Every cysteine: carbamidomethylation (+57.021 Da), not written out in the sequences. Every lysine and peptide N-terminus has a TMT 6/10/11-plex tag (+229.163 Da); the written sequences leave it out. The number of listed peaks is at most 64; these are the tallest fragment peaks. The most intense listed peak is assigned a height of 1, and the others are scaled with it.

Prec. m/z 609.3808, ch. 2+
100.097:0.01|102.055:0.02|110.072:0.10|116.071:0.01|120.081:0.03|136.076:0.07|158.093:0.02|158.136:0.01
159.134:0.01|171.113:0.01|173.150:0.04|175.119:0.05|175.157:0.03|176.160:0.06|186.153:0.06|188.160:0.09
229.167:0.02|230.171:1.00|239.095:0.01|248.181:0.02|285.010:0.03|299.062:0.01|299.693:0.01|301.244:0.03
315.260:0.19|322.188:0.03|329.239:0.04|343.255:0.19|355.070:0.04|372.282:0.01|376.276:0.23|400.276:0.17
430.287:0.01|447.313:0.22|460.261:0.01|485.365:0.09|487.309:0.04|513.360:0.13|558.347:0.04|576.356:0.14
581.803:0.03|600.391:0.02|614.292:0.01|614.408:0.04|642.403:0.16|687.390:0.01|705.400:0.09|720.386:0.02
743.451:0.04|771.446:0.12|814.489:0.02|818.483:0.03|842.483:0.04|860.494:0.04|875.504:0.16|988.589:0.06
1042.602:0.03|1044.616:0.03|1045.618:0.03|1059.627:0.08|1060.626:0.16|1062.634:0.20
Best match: LGLEEAK (almost certain, 99%)
Error: +3.1 ppm; Bond coverage: 6 of 6; Protein match: Nebulin (Neb, A0A571BF58)
Ion assignments: y1 376.28 | y2 447.31 | y3 576.36 | y4 705.40 | y5 818.48 | y6 875.50 | b1 343.26 | b2 400.28 | b3 513.36 | b4 642.40 | b5 771.45 | b6 842.48 | y2-NH3 430.29 | y3-H2O 558.35 | y4-H2O 687.39 | a1 315.26 | a2 372.28 | a3 485.37 | a4 614.41 | a5 743.45 | a6 814.49 | int. GL 171.11 | imm. E 102.06 | tag ion 230.17

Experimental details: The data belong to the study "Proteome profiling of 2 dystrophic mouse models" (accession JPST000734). Species of origin: Mus musculus. Sample conditions: strain: C57BL/6 background; material: tibialis anterior muscle; health: mixed: healthy and Duchenne muscular dystrophy models; time: 80 weeks of age; multiplexed genotypes: wild type, mdx, mdx52 (3 mice each); fraction: IEF fraction 59. Enzyme used for proteolysis: trypsin. Spectra were recorded on Q Exactive using HCD fragmentation.